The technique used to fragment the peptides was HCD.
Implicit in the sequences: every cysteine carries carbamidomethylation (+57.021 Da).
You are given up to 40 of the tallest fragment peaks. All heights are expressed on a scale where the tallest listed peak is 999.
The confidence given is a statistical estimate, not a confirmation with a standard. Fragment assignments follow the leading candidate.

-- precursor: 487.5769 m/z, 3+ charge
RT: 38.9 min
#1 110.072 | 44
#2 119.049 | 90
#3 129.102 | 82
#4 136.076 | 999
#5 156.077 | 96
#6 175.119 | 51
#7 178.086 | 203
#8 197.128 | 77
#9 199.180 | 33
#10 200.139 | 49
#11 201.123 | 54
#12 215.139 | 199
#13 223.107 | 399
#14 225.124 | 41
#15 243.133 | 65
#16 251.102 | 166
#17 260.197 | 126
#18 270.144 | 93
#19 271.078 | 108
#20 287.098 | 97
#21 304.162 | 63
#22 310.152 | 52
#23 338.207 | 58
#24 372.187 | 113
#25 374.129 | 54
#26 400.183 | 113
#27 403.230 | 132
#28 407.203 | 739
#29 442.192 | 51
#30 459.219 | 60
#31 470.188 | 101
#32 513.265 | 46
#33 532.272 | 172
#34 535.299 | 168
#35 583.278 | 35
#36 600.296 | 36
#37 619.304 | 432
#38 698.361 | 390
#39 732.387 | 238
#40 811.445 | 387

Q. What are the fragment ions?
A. 156.077 is y1, 310.152 is y3, 407.203 is y4, 535.299 is y5, 698.361 is y6, 811.445 is y7, 251.102 is b2, 223.107 is a2, 287.098 is internal-GDN, 374.129 is internal-SGDN, 400.183 is internal-GDNI, 110.072 is imm(H), 136.076 is imm(Y)

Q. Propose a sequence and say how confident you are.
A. YSGDNIIYKPPGH 0.99

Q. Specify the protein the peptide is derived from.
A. Endoplasmic reticulum resident protein 44 (ERP44, Q9BS26), residues 204 to 216.

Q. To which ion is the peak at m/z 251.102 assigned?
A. You are looking at b2 at m/z 251.102, which corresponds to the first 2 residues (YS), charge 1+.

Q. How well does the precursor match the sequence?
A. Since the calculated m/z is 487.5771, the error works out to -0.5 ppm.